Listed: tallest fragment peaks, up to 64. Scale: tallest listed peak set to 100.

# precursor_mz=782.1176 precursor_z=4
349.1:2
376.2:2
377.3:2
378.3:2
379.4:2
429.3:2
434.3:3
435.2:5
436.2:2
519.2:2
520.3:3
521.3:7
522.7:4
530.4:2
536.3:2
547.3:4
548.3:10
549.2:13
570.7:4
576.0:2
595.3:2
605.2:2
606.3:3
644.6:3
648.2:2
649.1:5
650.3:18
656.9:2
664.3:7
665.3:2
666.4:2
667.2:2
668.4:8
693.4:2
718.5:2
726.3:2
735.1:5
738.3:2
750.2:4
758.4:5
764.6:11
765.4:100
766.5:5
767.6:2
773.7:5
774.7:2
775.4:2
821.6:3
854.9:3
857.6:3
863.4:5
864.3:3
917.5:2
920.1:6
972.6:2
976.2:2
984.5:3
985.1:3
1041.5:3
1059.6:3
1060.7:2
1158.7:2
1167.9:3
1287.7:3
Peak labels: [(664.3, "y4"), (863.4, "y12^2+"), (920.1, "y13^2+ +L"), (984.5, "y14^2+ +E"), (758.4, "b4"), (857.6, "b5 +V"), (972.6, "b6 +D"), (1059.6, "b7 +S"), (1287.7, "b9 +VE"), (1041.5, "b7-H2O"), (665.3, "y4 iso1"), (1060.7, "b7 iso1")]
Rank 1: [TMT6plex]-FSMYVDSVELC[Carbamidomethyl]PHQC[Carbamidomethyl]NHQGAC[Carbamidomethyl]K[TMT6plex]
Assignment confidence: confident, 99%
Competing matches: n/a
Mods: a TMT 6/10/11-plex tag on the N-terminus, carbamidomethylation on C11, carbamidomethylation on C15, carbamidomethylation on C21 and a TMT 6/10/11-plex tag on K22
Monoisotopic mass: 3124.4393 Da
Intensity explained: 13%
Cleavages seen: 8 of 21
Protein: EGF-like domain-containing protein (PAPYR_5067, A0ABQ8UM10)
Protein positions: 186-207
Precursor neutral mass: 3124.441 Da
Order taken from the database: F1-Y4, C11-Q18, G19-K22

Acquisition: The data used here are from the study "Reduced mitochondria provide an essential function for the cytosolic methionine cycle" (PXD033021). The sample analysed here came from Paratrimastix pyriformis. Experimental condition: material: cells; tmt channels: differential centrifugation subcellular fractions (LOPIT). Digested with trypsin. The measurements used Orbitrap Fusion as the mass spectrometer and CID for fragmentation. The fragment scans are low resolution (about ±0.5 m/z).